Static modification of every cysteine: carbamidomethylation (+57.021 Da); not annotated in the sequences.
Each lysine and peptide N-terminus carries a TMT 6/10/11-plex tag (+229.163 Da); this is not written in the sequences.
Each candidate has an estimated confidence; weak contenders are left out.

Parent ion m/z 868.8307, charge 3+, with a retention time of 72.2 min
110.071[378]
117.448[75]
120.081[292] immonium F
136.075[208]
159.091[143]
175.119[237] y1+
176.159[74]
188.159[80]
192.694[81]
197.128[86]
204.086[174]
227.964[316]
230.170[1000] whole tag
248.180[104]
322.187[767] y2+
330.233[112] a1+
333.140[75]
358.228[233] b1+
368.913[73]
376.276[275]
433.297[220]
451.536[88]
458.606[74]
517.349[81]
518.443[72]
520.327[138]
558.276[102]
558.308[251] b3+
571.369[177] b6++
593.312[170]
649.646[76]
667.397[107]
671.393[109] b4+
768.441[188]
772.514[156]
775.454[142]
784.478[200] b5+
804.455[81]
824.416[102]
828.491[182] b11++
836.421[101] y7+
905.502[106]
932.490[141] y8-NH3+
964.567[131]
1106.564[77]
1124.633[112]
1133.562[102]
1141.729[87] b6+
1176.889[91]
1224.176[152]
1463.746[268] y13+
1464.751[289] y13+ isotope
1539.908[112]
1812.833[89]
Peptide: QAELLKPTSTQISAIQDFR
Assignment confidence: almost certain
Chemical formula: C110[13C]8H196N28[15N]2O35
Calculated mass: 2603.4688 Da
Precursor error: +0.5 ppm
Share of listed intensity explained: 48%
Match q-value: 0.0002
Protein: Adenylyl cyclase-associated protein (capt, Q9VPX6)
Protein positions: 419-437
Taxon: Drosophila melanogaster
Precursor neutral mass: 2603.470 Da
Order not shown by the fragments: A2-E3, P7-Q11, S13-D17

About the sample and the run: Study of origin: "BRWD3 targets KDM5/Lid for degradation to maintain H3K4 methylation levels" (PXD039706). Organism: Drosophila melanogaster. Sample details: material: embryos; time: 18-24 h after egg laying; extract: anti-HA immunoprecipitation; mixed conditions: BRWD3-HA IP and Oregon-R control IP, 3 replicates each. The protease used was trypsin. Peptides were fragmented with HCD and the spectra were recorded on Orbitrap Fusion.